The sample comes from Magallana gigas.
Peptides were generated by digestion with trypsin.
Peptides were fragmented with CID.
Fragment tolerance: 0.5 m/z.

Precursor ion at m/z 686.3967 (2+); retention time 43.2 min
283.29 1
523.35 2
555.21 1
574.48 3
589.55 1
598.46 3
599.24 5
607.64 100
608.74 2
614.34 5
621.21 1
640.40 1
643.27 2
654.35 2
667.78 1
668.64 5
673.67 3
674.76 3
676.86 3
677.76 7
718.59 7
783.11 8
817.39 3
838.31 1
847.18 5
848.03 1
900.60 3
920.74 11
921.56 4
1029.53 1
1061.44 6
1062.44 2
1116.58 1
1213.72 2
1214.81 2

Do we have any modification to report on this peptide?
No.

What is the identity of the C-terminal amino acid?
K (lysine).

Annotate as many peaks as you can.
574.48 y5+; 673.67 y6+; 900.60 y8+; 1213.72 y11+; 607.64 y11++; 598.46 y11-H2O++; 1214.81 y11+ M+1

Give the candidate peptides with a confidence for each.
  SAPSENLVSVLKK: 99%

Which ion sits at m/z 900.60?
m/z 900.60 is labelled y8+, which refers to the last 8 residues (NLVSVLKK), charge 1+.

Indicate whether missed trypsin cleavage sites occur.
Yes, 1; the enzyme did not cut after K12.